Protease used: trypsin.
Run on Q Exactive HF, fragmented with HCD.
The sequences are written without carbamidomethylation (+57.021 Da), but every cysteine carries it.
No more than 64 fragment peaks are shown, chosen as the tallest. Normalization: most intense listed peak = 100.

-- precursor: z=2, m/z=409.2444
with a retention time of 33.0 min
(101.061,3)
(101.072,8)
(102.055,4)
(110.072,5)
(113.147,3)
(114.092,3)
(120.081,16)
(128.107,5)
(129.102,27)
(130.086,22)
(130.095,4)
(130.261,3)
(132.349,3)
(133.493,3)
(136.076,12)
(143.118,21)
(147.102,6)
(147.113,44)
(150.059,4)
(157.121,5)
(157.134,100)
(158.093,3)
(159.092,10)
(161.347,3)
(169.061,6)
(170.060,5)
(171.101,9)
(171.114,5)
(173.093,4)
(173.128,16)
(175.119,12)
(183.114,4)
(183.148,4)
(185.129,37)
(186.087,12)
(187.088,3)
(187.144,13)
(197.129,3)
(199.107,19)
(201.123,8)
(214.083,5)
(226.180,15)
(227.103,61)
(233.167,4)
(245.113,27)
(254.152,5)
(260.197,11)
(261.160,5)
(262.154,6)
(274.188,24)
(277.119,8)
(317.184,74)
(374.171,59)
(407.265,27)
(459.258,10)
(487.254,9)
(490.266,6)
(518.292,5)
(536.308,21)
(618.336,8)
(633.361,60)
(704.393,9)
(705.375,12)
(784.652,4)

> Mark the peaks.
- y1 +K, 147.113
- y2 +L, 260.197
- y3 +F, 407.265
- y4 +E, 536.308
- y5 +P, 633.361
- y5(2+), 317.184
- y6 +A, 704.393
- b2 +LA, 185.129
- y1-H2O, 129.102
- y1-NH3, 130.086
- y4-H2O, 518.292
- a2, 157.134
- internal PE-CO, 199.107
- internal PE, 227.103
- internal FL-CO, 233.167
- internal FL, 261.160
- internal EF, 277.119
- internal PEF, 374.171
- internal PEFL, 487.254
- imm(E), 102.055
- imm(F), 120.081

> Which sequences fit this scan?
- LAPEFLK (99%)

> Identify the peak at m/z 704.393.
You are looking at y6 at m/z 704.393, which corresponds to the last 6 residues (APEFLK), charge 1+.

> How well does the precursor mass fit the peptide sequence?
The m/z calculates to 409.2445, so the error is -0.4 ppm.

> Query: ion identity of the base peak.
m/z 157.134 is due to a2, that is, the first 2 residues (LA), charge 1+, minus CO.

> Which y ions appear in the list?
y1, y2, y3, y4, y5 and y6.